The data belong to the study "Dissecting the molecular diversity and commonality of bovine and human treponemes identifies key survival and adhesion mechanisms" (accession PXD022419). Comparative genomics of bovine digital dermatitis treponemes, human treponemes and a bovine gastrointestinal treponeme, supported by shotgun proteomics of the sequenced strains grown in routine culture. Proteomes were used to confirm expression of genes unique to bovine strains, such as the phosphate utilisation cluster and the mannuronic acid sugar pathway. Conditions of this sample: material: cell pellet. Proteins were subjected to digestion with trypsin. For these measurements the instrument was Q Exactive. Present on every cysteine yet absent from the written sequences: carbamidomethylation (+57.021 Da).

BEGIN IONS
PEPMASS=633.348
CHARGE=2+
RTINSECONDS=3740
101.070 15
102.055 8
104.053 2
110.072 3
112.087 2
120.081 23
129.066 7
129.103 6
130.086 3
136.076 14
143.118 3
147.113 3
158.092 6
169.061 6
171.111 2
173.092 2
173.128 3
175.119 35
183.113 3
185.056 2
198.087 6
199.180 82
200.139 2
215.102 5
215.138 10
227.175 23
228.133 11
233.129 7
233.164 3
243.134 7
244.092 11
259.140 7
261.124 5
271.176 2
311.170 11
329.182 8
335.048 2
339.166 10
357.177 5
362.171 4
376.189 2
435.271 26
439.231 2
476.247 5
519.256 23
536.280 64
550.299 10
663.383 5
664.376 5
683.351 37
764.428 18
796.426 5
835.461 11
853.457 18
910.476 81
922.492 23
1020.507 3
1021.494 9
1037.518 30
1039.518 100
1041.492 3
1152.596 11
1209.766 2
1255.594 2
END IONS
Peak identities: immonium E (102.055), immonium R-NH3 (112.087), immonium F (120.081), immonium Y (136.076), internal GL-CO (143.118), y1-NH3 (158.092), internal GL (171.111), y1 (175.119), a2 (199.180), internal LE-CO (215.138), b2 (227.175), internal PY-CO (233.129), internal LE (243.134), internal EGG (244.092), y2-NH3 (259.140), internal PY (261.124), internal LEGG (357.177), internal PYT (362.171), y3 (439.231), y4-NH3 (519.256), y4 (536.280), y5 (683.351), y6 (796.426), y7 (853.457), y8 (910.476), y9-H2O (1021.494), y9 (1039.518), y10 (1152.596)
Match: LLEGGLFPYTR
Confidence: 99%
Competing matches: none close
Calculated mass: 1264.6816 Da
Bond coverage: 9 of 10
Protein match: Anaerobic ribonucleoside-triphosphate reductase (HMPREF9195_01533, A0AA87NR67)
Protein positions: 479-489
Neutral mass: 1264.681 Da
Order not shown by the fragments: Y9-T10
Looks chimeric with: GAVDSATLDFLR, 2+, precursor 632.83. Ions: b2 (129.066), b3 (228.133), y3 (435.271), y4 (550.299), y5 (663.383), y6 (764.428), y7 (835.461), y8 (922.492), y9 (1037.518)